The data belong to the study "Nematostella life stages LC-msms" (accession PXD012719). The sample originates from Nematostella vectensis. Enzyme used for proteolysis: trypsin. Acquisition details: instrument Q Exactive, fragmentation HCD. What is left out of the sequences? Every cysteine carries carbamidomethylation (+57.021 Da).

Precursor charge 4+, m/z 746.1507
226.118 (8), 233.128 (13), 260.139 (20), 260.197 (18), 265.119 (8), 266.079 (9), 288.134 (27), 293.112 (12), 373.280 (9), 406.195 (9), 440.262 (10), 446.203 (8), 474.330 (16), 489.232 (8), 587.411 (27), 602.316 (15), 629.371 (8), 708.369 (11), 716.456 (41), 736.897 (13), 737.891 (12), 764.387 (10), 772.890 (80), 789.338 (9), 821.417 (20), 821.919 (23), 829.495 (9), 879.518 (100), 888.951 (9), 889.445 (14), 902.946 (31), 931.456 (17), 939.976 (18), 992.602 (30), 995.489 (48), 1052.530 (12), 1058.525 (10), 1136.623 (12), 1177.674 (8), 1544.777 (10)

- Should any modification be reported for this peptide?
  No, nothing to report.

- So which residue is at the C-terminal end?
  K, lysine.

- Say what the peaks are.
  260.139	a2
260.197	y2
265.119	internal-YE-CO
288.134	b2
293.112	internal-YE
373.280	y3
406.195	internal-IYE
440.262	y7²⁺
446.203	internal-PYGQ
474.330	y4
587.411	y5
708.369	b11²⁺
716.456	y6
772.890	b12²⁺
789.338	b6
821.417	b13²⁺
821.919	b13²⁺ M+1
879.518	y7
902.946	b14²⁺
931.456	b15²⁺
992.602	y8
995.489	b16²⁺
1058.525	b8
1177.674	y10
1544.777	b12

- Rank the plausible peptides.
  TWEEKDLRPIFEPYGQIYELTILK (almost certain)